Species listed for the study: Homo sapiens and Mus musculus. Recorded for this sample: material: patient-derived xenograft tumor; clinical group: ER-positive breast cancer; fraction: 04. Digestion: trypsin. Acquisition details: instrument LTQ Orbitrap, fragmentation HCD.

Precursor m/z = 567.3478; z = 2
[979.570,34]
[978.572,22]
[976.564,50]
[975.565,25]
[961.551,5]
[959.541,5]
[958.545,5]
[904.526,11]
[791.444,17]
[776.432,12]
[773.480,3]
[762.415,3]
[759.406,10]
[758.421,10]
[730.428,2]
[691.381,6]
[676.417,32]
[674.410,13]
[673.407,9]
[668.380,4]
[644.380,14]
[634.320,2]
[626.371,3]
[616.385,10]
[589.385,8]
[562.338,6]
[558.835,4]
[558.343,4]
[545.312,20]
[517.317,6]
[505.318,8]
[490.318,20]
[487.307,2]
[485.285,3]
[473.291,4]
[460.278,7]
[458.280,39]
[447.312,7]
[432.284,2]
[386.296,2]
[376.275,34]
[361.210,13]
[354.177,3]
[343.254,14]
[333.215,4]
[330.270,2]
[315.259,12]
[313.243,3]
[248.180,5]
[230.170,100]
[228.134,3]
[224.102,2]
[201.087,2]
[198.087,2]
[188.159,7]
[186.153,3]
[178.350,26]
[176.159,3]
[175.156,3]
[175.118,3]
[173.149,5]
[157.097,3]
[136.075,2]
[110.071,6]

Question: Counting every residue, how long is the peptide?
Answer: Residues: 7.

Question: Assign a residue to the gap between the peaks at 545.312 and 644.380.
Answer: The gap is 99.068, which matches valine (V), residue mass 99.068.

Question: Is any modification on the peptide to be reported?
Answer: Yes, record a TMT 6/10/11-plex tag on the N-terminus and a TMT 6/10/11-plex tag on K7.

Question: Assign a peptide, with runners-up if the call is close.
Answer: [TMT6plex]-LDSVGGK[TMT6plex]
How sure: fairly high, 95%

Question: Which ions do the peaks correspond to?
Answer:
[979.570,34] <n/a>
[978.572,22] <n/a>
[976.564,50] <n/a>
[975.565,25] <n/a>
[961.551,5] <n/a>
[959.541,5] <n/a>
[958.545,5] <n/a>
[904.526,11] <n/a>
[791.444,17] <y6>
[776.432,12] <n/a>
[773.480,3] <n/a>
[762.415,3] <n/a>
[759.406,10] <n/a>
[758.421,10] <b6>
[730.428,2] <a6>
[691.381,6] <n/a>
[676.417,32] <y5>
[674.410,13] <n/a>
[673.407,9] <n/a>
[668.380,4] <n/a>
[644.380,14] <b4>
[634.320,2] <n/a>
[626.371,3] <b4-H2O>
[616.385,10] <a4>
[589.385,8] <y4>
[562.338,6] <n/a>
[558.835,4] <precursor-NH3++>
[558.343,4] <precursor-H2O++>
[545.312,20] <b3>
[517.317,6] <a3>
[505.318,8] <n/a>
[490.318,20] <y3>
[487.307,2] <n/a>
[485.285,3] <n/a>
[473.291,4] <y3-NH3>
[460.278,7] <n/a>
[458.280,39] <b2>
[447.312,7] <n/a>
[432.284,2] <n/a>
[386.296,2] <n/a>
[376.275,34] <y1>
[361.210,13] <n/a>
[354.177,3] <n/a>
[343.254,14] <b1>
[333.215,4] <n/a>
[330.270,2] <n/a>
[315.259,12] <a1>
[313.243,3] <n/a>
[248.180,5] <n/a>
[230.170,100] <cleaved tag>
[228.134,3] <n/a>
[224.102,2] <n/a>
[201.087,2] <n/a>
[198.087,2] <n/a>
[188.159,7] <n/a>
[186.153,3] <n/a>
[178.350,26] <n/a>
[176.159,3] <n/a>
[175.156,3] <n/a>
[175.118,3] <n/a>
[173.149,5] <n/a>
[157.097,3] <n/a>
[136.075,2] <n/a>
[110.071,6] <n/a>